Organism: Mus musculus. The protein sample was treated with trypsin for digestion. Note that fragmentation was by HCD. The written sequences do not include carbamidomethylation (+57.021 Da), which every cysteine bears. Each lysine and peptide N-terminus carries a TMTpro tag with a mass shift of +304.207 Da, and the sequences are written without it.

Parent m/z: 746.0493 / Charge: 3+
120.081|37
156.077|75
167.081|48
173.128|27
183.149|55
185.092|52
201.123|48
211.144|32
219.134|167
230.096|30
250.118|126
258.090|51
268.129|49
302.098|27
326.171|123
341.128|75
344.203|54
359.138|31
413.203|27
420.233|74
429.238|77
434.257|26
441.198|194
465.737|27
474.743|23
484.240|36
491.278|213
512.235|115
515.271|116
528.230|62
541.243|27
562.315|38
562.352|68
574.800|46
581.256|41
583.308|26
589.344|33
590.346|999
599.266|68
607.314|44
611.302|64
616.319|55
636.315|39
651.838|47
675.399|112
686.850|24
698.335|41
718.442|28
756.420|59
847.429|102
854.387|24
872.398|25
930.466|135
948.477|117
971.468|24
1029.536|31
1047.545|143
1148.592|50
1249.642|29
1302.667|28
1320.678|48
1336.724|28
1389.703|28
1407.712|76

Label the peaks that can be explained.
219.13 -> y2, 1389.70 -> y14, 491.28 -> b2, 590.35 -> b3, 847.43 -> b5, 948.48 -> b6, 1047.55 -> b7, 1148.59 -> b8, 1249.64 -> b9, 1320.68 -> b10, 1407.71 -> b11, 201.12 -> y2-H2O, 930.47 -> b6-H2O, 1029.54 -> b7-H2O, 1302.67 -> b10-H2O, 562.35 -> a3, 167.08 -> internal SP-H2O, 183.15 -> internal PL-CO, 185.09 -> internal SP, 211.14 -> internal PL, 230.10 -> internal PC-CO, 258.09 -> internal PC, 302.10 -> internal DDA, 326.17 -> internal EVP, 341.13 -> internal PCT-H2O, 359.14 -> internal PCT, 413.20 -> internal SPLD, 441.20 -> internal PLDD, 512.24 -> internal PLDDA, 611.30 -> internal PLDDAV

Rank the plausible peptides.
GEVPCTVTTASPLDDAVLS (prob. 99%)